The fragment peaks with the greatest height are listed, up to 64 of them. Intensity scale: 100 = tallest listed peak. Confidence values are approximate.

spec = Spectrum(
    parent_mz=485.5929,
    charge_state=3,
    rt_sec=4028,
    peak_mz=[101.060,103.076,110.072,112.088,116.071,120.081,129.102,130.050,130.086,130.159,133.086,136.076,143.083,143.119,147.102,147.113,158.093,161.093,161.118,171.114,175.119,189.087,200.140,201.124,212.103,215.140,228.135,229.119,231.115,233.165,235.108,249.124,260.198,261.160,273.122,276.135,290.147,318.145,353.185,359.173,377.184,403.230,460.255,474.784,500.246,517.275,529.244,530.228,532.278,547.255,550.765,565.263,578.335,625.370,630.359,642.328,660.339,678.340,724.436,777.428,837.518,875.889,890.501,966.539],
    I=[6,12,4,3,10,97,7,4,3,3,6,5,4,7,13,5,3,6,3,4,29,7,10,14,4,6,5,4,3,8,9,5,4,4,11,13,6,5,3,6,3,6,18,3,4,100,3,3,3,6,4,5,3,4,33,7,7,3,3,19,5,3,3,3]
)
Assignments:
517.275 y5
120.081 imm(F)
630.359 y6
175.119 y1
777.428 y7
460.255 y4
201.124 ID-CO internal
276.135 FQ internal
273.122 y2-NH3
233.165 LF-CO internal
189.087 b2
660.339 b6-H2O
143.119 LG-CO internal
215.140 TL internal
161.093 a2
547.255 b5-H2O
359.173 TFQ-H2O internal
403.230 y3
290.147 y2
249.124 TF internal
318.145 b3-H2O
228.135 LGG internal
565.263 b5
171.114 LG internal
500.246 y5-NH3
229.119 ID internal
261.160 LF internal
377.184 TFQ internal
112.088 imm(R-NH3)
231.115 TF-H2O internal
158.093 y1-NH3
Candidate sequences:
1. STFQTLFLGGIDR - secure, 99%
Formula: C66H103N17O20; Monoisotopic mass: 1453.7565 Da; Mass error: +0.2 ppm; Matched intensity: 73%; Bond coverage: 9 of 12; Order taken from the database: S1-T2, F3-T5

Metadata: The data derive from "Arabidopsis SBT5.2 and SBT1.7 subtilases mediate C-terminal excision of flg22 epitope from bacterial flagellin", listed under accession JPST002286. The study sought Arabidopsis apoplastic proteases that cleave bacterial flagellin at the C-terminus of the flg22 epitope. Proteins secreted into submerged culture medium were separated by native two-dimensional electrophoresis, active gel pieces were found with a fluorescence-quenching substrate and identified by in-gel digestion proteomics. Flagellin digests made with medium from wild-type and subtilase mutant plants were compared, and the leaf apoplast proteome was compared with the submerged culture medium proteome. The sample: organism: Arabidopsis thaliana; strain: Columbia; material: submerged culture medium; genotype: wild type; medium: B5 liquid medium with 1% sucrose; extract: Lys-C/trypsin digest. The protease used was trypsin. Acquisition: HCD on Q Exactive.